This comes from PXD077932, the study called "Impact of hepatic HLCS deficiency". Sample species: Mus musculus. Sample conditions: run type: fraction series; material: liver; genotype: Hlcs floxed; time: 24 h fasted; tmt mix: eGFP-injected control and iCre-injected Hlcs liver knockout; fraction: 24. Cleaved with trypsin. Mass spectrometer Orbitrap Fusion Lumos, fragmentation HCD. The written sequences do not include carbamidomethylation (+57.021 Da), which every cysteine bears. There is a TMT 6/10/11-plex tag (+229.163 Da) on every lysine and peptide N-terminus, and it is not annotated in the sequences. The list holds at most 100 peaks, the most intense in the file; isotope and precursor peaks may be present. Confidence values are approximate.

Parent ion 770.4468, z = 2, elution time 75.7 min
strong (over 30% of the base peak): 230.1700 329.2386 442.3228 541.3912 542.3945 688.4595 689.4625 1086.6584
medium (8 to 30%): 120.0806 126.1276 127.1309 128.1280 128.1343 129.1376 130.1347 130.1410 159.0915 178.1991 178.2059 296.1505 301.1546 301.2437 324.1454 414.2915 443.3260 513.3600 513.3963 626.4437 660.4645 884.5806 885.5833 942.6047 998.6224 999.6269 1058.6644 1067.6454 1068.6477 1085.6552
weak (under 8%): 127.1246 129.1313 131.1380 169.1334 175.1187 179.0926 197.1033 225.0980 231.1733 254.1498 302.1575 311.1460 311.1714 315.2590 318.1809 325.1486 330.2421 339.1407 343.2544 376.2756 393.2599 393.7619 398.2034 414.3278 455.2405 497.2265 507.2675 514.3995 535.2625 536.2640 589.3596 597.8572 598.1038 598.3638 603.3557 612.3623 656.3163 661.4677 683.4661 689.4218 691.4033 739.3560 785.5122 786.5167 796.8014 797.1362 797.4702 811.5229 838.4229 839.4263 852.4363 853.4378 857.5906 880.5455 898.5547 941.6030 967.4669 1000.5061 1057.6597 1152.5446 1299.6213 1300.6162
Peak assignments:
immonium F	120.0806
tag reporter	126.1276
tag reporter	127.1246
tag reporter	127.1309
tag reporter	128.1280
tag reporter	128.1343
tag reporter	129.1313
tag reporter	129.1376
tag reporter	130.1347
tag reporter	130.1410
tag reporter	131.1380
immonium W	159.0915
int SH-CO	197.1033
int SH	225.0980
intact tag	230.1700
intact tag 13C	231.1733
int PVG	254.1498
int HW-CO	296.1505
a1	301.2437
int PVGG	311.1714
y2	318.1809
int HW	324.1454
int HW 13C	325.1486
b1	329.2386
b1 13C	330.2421
int GGSH	339.1407
int PVGGS	398.2034
a2	414.3278
b2	442.3228
b2 13C	443.3260
y3	455.2405
a3	513.3963
a3 13C	514.3995
int PVGGSH	535.2625
int PVGGSH 13C	536.2640
b3	541.3912
b3 13C	542.3945
y6	656.3163
a4	660.4645
a4 13C	661.4677
b4	688.4595
b4 13C	689.4625
b5	785.5122
y8	852.4363
b6	884.5806
b7	941.6030
b8	998.6224
a9	1057.6597
b9-H2O	1067.6454
b9	1085.6552
Peptide candidates: {"VLVFPVGGSHWL": "99%"}
Molecular formula: C73[13C]4H115N16[15N]O16 | Bonds covered: 10 of 11 | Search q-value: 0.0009 | Precursor neutral mass: 1538.879 Da | Termini: one end was not made by the enzyme | Residues whose order the peaks leave open: W11-L12